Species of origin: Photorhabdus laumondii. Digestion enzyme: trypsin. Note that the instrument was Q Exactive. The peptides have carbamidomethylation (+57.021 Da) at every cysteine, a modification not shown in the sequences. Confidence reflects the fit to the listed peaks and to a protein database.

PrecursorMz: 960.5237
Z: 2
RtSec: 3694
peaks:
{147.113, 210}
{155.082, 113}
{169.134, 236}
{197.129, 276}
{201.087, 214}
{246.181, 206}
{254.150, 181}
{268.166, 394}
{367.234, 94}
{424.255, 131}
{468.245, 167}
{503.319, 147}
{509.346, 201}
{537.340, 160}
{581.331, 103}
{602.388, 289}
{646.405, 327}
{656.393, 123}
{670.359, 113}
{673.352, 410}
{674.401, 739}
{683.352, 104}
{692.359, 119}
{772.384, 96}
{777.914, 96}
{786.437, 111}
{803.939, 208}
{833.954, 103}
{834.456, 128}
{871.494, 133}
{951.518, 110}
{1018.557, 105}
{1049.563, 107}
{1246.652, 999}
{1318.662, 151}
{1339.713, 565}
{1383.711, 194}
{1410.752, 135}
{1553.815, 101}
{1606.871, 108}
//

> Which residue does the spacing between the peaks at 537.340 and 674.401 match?
Between the peaks lies a gap of 137.061, matching histidine (H), for which the residue mass is 137.059.

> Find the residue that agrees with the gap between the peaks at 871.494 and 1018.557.
gap=147.063; residue=phenylalanine (F); residue mass=147.068

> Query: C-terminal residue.
Lysine, i.e. K.

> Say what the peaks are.
147.113  y1+
155.082  b2+
169.134  internal PV-CO
197.129  internal PV
246.181  y2+
254.150  b3+
367.234  b4+
424.255  b5+
503.319  y5+
509.346  a6+
537.340  b6+
602.388  y6+
646.405  a7+
656.393  b7-H2O+
674.401  b7+
683.352  y13-H2O++
692.359  y13++
772.384  b16-H2O++
833.954  y16++
834.456  y16++ isotope
871.494  y9+
951.518  parent-H2O++
1018.557  y10+
1049.563  b10+
1246.652  y12+
1318.662  b13+
1383.711  y13+
1553.815  y15+

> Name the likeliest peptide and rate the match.
GPVLGLHPMFGPDVGSLVK, 99%